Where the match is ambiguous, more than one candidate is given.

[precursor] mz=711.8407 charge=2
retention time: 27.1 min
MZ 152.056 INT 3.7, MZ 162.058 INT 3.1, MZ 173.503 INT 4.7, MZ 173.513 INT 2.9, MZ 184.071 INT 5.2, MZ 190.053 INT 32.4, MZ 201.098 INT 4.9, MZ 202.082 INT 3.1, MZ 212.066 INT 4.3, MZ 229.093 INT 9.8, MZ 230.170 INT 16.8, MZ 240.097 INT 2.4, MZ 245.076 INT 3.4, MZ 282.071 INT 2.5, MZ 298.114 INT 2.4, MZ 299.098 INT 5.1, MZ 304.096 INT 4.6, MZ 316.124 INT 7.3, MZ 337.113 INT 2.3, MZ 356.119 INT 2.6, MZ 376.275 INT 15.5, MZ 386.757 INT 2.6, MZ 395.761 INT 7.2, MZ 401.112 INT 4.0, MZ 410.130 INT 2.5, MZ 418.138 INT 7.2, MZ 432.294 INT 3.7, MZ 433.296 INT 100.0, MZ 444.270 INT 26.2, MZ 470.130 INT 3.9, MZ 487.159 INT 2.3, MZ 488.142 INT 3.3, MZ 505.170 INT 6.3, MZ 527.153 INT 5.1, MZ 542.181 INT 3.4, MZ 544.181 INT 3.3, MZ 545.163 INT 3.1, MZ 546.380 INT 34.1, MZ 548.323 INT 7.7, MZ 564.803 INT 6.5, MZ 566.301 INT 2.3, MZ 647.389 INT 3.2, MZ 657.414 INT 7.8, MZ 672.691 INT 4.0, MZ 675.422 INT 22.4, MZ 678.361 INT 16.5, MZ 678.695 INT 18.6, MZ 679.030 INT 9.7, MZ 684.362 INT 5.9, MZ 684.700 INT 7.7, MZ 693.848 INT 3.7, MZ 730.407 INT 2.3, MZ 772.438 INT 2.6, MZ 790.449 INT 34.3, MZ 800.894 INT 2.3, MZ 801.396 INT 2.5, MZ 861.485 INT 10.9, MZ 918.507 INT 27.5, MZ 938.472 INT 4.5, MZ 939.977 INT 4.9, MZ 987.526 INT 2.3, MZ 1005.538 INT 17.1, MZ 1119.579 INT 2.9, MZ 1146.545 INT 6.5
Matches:
#1 (+42.01)-M(+15.99)NNSGADEIGK(+229.16) (99%)
Molecular formula: C54[13C]4H96N15[15N]O23S; Error: +0.6 ppm; Explained intensity: 68%; Bonds covered: 10 of 10; Protein's organism: Homo sapiens; Precursor neutral mass: 1421.667 Da
Peak identities:
* 162.06 = a1
* 184.07 = internal NS-H2O
* 190.05 = b1
* 201.10 = internal NN-CO
* 202.08 = internal NS
* 229.09 = internal NN
* 230.17 = intact tag
* 240.10 = b2-CH4SO
* 245.08 = internal DE
* 298.11 = internal NNS-H2O
* 304.10 = b2
* 316.12 = internal NNS
* 376.28 = y1
* 401.11 = b3-NH3
* 418.14 = b3
* 433.30 = y2
* 487.16 = b4-H2O
* 488.14 = b4-NH3
* 505.17 = b4
* 544.18 = b5-H2O
* 545.16 = b5-NH3
* 546.38 = y3
* 657.41 = y4-H2O
* 675.42 = y4
* 772.44 = y5-H2O
* 790.45 = y5
* 861.49 = y6
* 918.51 = y7
* 987.53 = y8-H2O
* 1005.54 = y8
* 1119.58 = y9

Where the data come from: This one is from Homo sapiens. SDS lysis of frozen tumour tissue, pooling per subgroup, trypsin digestion, TMT 4-plex labelling, basic pH RP fractionation into 12 fractions, TiO2 phosphopeptide enrichment; nanoLC-MS/MS on Orbitrap Fusion/Velos, HCD, data-dependent. Recorded for this sample: material: pituitary tumour tissue; clinical group: non-functioning pituitary tumour; extract: TiO2 phosphopeptide enrichment; tmt channels: non-invasive/non-recurrent (126), invasive (127, 129), recurrent (130); fraction: bRPLC fraction 2. Proteins were proteolysed with trypsin. Fragmentation: HCD.